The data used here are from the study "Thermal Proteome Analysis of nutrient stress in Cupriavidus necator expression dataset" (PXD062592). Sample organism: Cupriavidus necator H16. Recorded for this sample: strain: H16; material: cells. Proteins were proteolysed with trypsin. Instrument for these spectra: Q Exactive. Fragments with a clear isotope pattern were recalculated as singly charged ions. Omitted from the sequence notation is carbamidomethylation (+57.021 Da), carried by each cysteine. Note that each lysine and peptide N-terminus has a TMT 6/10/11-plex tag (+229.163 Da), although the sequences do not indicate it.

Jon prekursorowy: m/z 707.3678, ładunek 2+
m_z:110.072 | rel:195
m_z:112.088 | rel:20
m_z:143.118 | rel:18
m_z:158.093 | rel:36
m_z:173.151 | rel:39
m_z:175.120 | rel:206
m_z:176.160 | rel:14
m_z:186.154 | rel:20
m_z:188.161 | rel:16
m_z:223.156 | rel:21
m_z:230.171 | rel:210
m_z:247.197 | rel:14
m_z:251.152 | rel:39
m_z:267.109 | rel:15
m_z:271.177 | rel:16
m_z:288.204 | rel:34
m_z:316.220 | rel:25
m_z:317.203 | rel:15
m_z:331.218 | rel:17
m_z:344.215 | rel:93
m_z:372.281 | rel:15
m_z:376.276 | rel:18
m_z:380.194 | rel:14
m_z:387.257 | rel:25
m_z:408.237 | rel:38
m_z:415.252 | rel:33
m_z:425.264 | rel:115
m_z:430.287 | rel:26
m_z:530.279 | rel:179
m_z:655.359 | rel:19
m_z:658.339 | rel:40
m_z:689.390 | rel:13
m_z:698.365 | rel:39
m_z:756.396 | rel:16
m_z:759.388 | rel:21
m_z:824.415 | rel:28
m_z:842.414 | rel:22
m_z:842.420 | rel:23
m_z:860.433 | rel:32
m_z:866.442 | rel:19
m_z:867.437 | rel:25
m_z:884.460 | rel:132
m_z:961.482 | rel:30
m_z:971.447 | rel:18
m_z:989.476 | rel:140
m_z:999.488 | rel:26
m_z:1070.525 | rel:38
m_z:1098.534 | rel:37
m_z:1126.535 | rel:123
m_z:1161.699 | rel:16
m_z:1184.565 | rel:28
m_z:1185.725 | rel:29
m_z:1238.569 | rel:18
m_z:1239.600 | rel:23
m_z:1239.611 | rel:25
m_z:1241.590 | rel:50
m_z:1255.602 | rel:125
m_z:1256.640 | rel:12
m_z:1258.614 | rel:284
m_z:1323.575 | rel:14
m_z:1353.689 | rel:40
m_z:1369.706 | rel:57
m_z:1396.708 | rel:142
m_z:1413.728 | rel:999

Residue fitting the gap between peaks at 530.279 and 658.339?
Observed difference: 128.060. Matching residue: glutamine (Q). Residue mass: 128.059.

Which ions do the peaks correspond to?
110.072 imm. H, 112.088 imm. R-NH3, 158.093 y1-NH3+, 175.120 y1+, 223.156 HL-CO internal, 230.171 whole tag, 251.152 HL internal, 267.109 EH internal, 271.177 y2-NH3+, 288.204 y2+, 316.220 a1+, 344.215 b1+, 380.194 EHL internal, 387.257 a2+, 408.237 y3-NH3+, 415.252 b2+, 425.264 y3+, 530.279 b3+, 655.359 y5+, 658.339 b4+, 698.365 precursor-H2O++, 756.396 y6+, 759.388 b5+, 842.420 b6-H2O+, 860.433 b6+, 867.437 y7-NH3+, 884.460 y7+, 961.482 a7+, 989.476 b7+, 999.488 y8+, 1070.525 y9+, 1098.534 a8+, 1126.535 b8+, 1239.611 b9+, 1413.728 precursor+

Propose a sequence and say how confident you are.
NADQTTEHLR
Estimated confidence: firm
Close rivals: -

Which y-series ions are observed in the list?
y1, y2, y3, y5, y6, y7, y8 and y9.